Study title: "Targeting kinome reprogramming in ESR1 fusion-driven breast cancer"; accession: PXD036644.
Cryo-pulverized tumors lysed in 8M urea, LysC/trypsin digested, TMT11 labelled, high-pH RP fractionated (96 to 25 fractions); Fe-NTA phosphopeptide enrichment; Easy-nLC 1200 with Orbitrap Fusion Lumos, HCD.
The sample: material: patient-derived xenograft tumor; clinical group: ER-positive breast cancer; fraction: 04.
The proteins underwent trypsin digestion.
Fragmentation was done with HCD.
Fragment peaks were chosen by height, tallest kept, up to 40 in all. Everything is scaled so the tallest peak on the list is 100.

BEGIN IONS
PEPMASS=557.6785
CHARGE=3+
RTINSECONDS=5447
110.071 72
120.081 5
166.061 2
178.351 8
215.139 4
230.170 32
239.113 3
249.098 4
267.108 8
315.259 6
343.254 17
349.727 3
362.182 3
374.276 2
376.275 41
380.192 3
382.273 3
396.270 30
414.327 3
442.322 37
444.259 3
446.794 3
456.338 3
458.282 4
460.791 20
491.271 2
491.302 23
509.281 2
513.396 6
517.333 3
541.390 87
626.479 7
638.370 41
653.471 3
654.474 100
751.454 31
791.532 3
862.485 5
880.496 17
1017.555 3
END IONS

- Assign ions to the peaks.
  y1 at 376.275; y2 at 491.302; y3 at 638.370; y4 at 751.454; y5 at 880.496; y6 at 1017.555; y6^2 at 509.281; b1 at 343.254; b2 at 442.322; b3 at 541.390; b4 at 654.474; b5 at 791.532; b5^2 at 396.270; b6^2 at 460.791; b7^2 at 517.333; y5-18 at 862.485; a1 at 315.259; a2 at 414.327; a3 at 513.396; a4 at 626.479; internal HE-28 at 239.113; internal HE-18 at 249.098; internal HE at 267.108; internal IHE-18 at 362.182; internal IHE at 380.192; Imm-H at 110.071; Imm-F at 120.081; tag ion at 230.170

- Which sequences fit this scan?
  [+229.1629]-LVVIHELFDK[+229.1629]
Chance of being right: 0.99
Not ruled out: none in contention

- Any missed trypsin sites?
  No missed sites.